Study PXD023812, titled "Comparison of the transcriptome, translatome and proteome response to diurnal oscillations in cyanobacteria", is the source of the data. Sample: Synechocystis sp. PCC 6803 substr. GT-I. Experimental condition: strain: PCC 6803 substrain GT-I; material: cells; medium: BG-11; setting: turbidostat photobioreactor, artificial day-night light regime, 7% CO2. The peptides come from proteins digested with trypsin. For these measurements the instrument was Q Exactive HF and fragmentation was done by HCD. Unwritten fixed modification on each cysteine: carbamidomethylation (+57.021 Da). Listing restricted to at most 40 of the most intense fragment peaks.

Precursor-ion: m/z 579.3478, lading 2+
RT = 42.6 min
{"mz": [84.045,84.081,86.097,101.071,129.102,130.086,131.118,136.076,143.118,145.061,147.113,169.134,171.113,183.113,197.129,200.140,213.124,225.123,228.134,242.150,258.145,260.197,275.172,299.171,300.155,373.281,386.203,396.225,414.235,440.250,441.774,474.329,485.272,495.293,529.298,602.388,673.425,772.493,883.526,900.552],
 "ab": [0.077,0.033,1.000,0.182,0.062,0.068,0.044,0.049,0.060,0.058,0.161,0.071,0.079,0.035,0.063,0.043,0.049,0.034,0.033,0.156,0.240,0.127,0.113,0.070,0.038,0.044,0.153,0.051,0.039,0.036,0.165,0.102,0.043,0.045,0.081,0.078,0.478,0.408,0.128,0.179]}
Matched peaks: 147.11 is y_1 +K, 260.20 is y_2 +L, 373.28 is y_3 +I, 474.33 is y_4 +T, 602.39 is y_5 +Q, 673.43 is y_6 +A, 772.49 is y_7 +V, 900.55 is y_8 +Q, 145.06 is b_2 +SG, 258.15 is b_3 +L, 386.20 is b_4 +Q, 485.27 is b_5 +V, 129.10 is y_1-H2O, 130.09 is y_1-NH3, 883.53 is y_8-NH3, 441.77 is y_8-H2O 2+, 143.12 is GL-CO internal, 171.11 is GL internal, 200.14 is QV-CO internal, 228.13 is QV internal, 242.15 is LQ internal, 299.17 is GLQ internal, 414.24 is AQTI internal, 84.05 is Q-NH3 immonium, 84.08 is K-NH3 immonium, 86.10 is L/I immonium, 101.07 is Q immonium
Call: SGLQVAQTILK
Confidence: very strong
Mods: none
Monoisotopic mass: 1156.6816 Da
Error: -0.5 ppm
Intensity explained: 86%
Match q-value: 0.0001
Source protein: PhoH-like protein (slr2047, P73090)
Residues: 275-285
Species: Synechocystis sp.
Measured neutral mass: 1156.681 Da